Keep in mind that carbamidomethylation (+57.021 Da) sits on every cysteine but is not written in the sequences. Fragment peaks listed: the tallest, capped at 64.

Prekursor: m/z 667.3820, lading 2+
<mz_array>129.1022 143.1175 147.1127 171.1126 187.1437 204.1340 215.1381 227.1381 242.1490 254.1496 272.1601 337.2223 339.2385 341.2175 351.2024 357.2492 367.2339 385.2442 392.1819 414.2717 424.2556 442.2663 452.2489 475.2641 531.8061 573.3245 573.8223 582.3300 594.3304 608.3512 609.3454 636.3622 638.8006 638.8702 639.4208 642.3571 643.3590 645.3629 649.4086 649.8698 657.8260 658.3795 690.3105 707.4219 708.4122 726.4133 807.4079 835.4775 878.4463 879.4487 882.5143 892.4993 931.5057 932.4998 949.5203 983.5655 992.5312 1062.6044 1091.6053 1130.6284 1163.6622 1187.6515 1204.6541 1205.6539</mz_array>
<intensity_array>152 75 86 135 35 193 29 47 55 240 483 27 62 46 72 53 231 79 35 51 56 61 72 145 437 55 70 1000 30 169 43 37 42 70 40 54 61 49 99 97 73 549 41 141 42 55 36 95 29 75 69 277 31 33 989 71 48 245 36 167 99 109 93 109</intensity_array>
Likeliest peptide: GLTLGGQVRTFGK (confidence 99%)
Molecular formula: C59H100N18O17
Monoisotopic mass: 1332.7514 Da
Precursor mass error: -1.5 ppm
Cleavages seen: 12 of 12
Peaks accounted for: y11^2 582.33, y9 949.52, prec-18^2 658.38, b3 272.16, y10^2 531.81, y8 892.50, y10 1062.60, b3-18 254.15, b4-18 367.23, y2 204.13, y5 608.35, b11 1130.63, y1-18 129.10, y9^2 475.26, y6 707.42, b2 171.11, b12 1187.65, y11 1163.66, y7 835.48, y1 147.11, b4 385.24, a2 143.12, y4 452.25, y3 351.20, b10 983.57, y11-17^2 573.82, y12^2 638.87, b9 882.51, b5 442.27, b5-18 424.26, b8 726.41, y11-18^2 573.32, a4 357.25, a5 414.27, internal LT-28 187.14, y9-17 932.50, y9-18 931.51, b12^2 594.33, internal LT 215.14

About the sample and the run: Sample details: run type: standard. The experiment used HCD for fragmentation. The peptides are synthetic standards.